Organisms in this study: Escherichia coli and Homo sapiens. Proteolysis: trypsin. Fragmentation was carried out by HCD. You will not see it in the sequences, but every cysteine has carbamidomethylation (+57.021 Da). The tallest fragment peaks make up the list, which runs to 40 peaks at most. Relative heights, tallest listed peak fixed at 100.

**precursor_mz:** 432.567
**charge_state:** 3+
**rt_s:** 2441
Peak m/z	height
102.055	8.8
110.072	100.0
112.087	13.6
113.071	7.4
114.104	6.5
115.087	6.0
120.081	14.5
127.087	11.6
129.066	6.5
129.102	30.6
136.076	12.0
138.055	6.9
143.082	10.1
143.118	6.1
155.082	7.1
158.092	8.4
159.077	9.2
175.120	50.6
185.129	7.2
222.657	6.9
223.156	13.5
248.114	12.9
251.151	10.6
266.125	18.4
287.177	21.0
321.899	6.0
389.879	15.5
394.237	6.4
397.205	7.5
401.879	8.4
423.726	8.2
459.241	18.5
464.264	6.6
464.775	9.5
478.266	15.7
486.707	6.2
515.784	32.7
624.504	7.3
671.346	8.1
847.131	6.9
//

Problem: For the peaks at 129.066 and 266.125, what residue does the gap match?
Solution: The match is histidine (H): gap 137.059, residue mass 137.059.

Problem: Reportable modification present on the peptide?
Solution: The answer is no.

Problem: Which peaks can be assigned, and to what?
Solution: 175.12 -> y1 +R, 222.66 -> y3²⁺ +LR, 287.18 -> y4²⁺ +E, 423.73 -> y7²⁺ +SAD, 459.24 -> y8²⁺ +A, 515.78 -> y9²⁺ +L, 389.88 -> y10³⁺ +H, 129.07 -> b2 +GA, 266.13 -> b3 +H, 158.09 -> y1-NH3, 671.35 -> y5-NH3, 248.11 -> b3-H2O, 159.08 -> internal AS, 185.13 -> internal LA, 223.16 -> internal HL-CO, 251.15 -> internal HL, 102.06 -> immonium E, 110.07 -> immonium H, 112.09 -> immonium R-NH3

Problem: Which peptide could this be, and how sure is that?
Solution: {"GAHLASADELRR": "99%"}